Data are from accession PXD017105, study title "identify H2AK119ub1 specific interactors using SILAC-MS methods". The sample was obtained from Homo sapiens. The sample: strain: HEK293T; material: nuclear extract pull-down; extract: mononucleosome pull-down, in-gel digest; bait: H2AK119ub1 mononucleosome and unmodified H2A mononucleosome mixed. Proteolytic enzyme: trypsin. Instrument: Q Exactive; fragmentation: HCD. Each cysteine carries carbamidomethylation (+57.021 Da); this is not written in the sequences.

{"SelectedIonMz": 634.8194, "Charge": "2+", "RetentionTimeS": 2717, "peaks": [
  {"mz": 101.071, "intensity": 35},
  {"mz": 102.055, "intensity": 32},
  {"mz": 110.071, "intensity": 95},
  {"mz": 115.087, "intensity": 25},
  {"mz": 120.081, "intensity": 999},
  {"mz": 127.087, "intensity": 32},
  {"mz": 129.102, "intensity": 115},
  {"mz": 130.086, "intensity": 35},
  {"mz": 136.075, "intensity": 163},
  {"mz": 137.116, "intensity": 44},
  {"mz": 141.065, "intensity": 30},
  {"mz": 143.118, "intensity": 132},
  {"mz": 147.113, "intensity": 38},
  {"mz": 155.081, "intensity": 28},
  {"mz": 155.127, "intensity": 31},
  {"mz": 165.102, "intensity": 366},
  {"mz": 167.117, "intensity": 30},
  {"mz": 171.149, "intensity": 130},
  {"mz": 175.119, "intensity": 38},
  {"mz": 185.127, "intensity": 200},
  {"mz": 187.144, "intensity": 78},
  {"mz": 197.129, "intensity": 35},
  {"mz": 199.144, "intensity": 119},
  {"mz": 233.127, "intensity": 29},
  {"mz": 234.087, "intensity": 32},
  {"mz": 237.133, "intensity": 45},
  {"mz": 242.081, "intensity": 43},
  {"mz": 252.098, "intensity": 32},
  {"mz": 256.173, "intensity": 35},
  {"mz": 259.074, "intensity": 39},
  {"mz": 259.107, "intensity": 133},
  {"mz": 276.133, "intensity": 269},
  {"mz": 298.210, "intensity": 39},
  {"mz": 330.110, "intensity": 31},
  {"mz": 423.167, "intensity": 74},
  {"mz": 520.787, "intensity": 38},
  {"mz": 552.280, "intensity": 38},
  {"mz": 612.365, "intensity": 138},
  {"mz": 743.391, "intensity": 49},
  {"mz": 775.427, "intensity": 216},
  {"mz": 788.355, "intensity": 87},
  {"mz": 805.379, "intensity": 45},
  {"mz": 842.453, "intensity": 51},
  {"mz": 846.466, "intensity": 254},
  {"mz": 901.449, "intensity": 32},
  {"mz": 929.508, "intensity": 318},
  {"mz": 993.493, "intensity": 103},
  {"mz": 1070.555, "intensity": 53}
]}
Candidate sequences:
1. FQM[Oxidation]AYSNLLR[Label:13C(6)15N(4)] (almost certain)
Modifications: oxidation on M3 and a heavy SILAC label on R10
Formula: C50[13C]6H87N11[15N]4O16S
Calculated monoisotopic mass: 1267.6259 Da
Mass error: -1.3 ppm
Bonds covered: 6 of 9
Source protein: Signal recognition particle 14 kDa protein (SRP14, P37108)
Location: 79-88
Observed mass: 1267.624 Da
Residues the ladder does not order: F1-Q2, S6-L8
Peaks accounted for: 101.07 [Q immonium] | 120.08 [F immonium] | 136.08 [Y immonium] | 167.12 [y1-H2O] | 185.13 [y1] | 259.11 [b2-NH3] | 276.13 [b2] | 298.21 [y2] | 423.17 [b3] | 552.28 [y9-H2O²⁺] | 612.37 [y5] | 775.43 [y6] | 846.47 [y7] | 929.51 [y8-CH4SO] | 993.49 [y8]